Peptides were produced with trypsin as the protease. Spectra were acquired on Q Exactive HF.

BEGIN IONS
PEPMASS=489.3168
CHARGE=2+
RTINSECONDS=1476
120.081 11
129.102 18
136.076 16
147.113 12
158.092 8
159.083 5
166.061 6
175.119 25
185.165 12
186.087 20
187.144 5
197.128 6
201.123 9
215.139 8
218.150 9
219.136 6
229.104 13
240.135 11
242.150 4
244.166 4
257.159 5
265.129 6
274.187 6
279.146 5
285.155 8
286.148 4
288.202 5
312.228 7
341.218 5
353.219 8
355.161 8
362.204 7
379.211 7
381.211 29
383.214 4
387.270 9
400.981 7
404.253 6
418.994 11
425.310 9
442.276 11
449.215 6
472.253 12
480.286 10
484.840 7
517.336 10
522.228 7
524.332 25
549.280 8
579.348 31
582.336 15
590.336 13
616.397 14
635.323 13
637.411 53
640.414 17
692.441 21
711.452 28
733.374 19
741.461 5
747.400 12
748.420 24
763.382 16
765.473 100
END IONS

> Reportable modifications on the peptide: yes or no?
No, there is none to report.

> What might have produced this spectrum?
1. VIQLHLVR, probability 99%

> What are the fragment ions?
- 765.473: y6
- 637.411: y5
- 524.332: y4
- 175.119: y1
- 185.165: a2
- 387.270: y3
- 158.092: y1-NH3
- 379.211: internal QLH
- 274.187: y2
- 257.159: y2-NH3
- 341.218: b3

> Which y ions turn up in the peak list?
y1, y2, y3, y4, y5 and y6.

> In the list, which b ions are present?
b3.

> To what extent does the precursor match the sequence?
Against the calculated m/z of 489.3164, the error is +0.9 ppm.